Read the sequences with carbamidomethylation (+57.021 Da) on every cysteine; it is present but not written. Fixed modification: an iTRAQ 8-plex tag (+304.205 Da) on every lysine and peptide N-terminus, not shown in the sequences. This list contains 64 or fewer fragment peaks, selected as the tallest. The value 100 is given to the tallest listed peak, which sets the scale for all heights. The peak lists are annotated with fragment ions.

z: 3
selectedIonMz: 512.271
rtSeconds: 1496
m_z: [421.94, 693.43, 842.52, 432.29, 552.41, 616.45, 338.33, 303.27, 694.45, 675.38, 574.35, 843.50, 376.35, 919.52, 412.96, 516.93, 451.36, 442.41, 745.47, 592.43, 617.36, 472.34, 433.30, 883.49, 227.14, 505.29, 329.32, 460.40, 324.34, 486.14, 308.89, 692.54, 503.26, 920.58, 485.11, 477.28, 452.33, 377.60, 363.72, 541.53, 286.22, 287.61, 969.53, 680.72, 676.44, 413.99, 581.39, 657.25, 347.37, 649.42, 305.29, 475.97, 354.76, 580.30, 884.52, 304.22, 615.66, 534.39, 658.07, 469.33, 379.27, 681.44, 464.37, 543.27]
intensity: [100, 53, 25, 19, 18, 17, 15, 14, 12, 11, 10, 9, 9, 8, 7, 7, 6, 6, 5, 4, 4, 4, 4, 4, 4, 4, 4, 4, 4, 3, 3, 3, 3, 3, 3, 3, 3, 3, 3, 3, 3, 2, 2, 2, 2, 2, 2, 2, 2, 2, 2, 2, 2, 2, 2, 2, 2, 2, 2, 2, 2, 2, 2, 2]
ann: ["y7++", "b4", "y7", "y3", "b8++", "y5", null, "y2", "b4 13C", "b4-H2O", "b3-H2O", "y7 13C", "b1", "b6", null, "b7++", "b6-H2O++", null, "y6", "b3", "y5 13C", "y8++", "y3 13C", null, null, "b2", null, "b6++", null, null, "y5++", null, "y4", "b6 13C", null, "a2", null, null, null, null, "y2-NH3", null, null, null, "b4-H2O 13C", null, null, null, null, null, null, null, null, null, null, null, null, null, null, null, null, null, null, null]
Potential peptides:
1) AESTPEIAEQR 0.99
PTMs: only the fixed ones; Bonds covered: 9 of 10; Source protein: COP9 signalosome complex subunit 1 (Gps1, P97834); Measured neutral mass: 1533.791 Da

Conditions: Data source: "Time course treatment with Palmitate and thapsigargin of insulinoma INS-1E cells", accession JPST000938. The sample was sourced from Rattus rattus. Sample conditions: material: INS-1E insulinoma cells; strain: INS-1E. Protease used: trypsin. The instrument was LTQ Orbitrap Velos, and the fragmentation method was CID. Expect fragment mass errors of up to 0.5 m/z.